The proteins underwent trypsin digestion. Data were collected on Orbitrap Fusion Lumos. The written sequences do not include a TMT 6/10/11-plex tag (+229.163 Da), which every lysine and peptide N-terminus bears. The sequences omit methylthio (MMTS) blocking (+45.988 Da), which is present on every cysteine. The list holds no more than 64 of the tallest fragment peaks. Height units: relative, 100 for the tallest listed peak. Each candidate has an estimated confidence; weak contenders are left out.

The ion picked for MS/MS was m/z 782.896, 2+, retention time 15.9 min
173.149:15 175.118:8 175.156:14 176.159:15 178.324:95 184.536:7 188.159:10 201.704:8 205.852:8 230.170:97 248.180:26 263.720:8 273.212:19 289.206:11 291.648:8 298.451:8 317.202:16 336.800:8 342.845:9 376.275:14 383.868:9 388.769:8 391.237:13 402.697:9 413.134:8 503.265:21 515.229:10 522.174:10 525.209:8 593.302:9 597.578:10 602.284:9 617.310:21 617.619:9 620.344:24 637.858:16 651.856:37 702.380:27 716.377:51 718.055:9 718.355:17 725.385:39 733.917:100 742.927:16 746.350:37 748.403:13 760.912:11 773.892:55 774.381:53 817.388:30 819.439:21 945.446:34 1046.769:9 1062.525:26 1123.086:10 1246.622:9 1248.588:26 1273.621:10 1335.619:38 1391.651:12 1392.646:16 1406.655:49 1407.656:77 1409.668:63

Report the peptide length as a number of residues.
The peptide has 10 residues.

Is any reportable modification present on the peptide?
No, nothing to report.

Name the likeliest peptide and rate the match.
SGENEAQKED, probability 99%

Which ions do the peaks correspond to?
{"whole tag": 230.170, "a1": 289.206, "b1": 317.202, "b3": 503.265, "b4": 617.310, "y3": 620.344, "b8 2+": 651.856, "b9 2+": 716.377, "a5": 718.355, "b5": 746.350, "y4": 748.403, "precursor-H2O 2+": 773.892, "precursor-NH3 2+": 774.381, "b6": 817.388, "y5": 819.439, "b7": 945.446, "y7": 1062.525, "y9": 1248.588}

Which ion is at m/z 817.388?
m/z 817.388 is labelled b6, which refers to the first 6 residues (SGENEA), charge 1+.

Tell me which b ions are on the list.
b1, b3, b4, b5, b6, b7, b8 and b9.

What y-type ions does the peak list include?
y3, y4, y5, y7 and y9.

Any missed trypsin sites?
Cleavage was missed after K8, for a total of 1.